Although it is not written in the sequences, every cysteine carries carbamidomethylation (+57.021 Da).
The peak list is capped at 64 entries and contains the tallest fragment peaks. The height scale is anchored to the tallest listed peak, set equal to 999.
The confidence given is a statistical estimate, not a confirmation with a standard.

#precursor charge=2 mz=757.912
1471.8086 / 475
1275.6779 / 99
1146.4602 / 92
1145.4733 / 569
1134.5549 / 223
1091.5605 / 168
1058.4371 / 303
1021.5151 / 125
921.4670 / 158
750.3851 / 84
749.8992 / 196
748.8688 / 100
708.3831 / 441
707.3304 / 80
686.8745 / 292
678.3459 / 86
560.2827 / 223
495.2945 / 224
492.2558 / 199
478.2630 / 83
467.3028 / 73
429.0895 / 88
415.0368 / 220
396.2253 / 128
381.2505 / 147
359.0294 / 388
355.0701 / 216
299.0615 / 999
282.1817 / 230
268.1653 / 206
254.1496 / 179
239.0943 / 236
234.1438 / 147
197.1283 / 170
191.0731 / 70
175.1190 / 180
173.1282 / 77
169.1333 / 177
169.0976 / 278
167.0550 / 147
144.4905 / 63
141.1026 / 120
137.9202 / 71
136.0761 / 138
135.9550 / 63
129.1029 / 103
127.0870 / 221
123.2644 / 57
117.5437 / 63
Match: VPAINVNDSVTK(carb)SK, probability 0.85; or another sequence or form, probability 0.15
PTMs: carbamylation on K12
Theoretical neutral mass: 1513.8100 Da
Cleavages seen: 7 of 13
Taxon: Pseudomonas aeruginosa
Measured neutral mass: 1513.809 Da
Residues the ladder does not order: N7-K12, S13-K14
Fragment annotation: y2 +SK (234.14) | y8 (921.47) | y10 +NV (1134.55) | y13++ +PAI (708.38) | b2 +VP (197.13) | b3 +A (268.17) | b4 +I (381.25) | b5 +N (495.29) | y1-H2O (129.10) | b5-NH3 (478.26) | a2 (169.13) | int(PAI) (282.18) | int(PAIN) (396.23)

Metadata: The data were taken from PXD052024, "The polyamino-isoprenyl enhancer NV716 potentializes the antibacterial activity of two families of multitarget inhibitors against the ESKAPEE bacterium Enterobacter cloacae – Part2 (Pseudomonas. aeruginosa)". Taxon: Pseudomonas aeruginosa BWHPSA046. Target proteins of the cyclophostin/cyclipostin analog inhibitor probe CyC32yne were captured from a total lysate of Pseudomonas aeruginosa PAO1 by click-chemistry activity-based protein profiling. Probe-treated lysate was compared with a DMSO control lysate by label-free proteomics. Sample conditions: strain: PAO1; material: total cell lysate; extract: streptavidin enrichment of desthiobiotin-clicked proteins. The proteins had been digested by trypsin. Data were collected on Q Exactive Plus. Processing: isotope clusters collapsed and converted to charge 1; other peaks left as measured.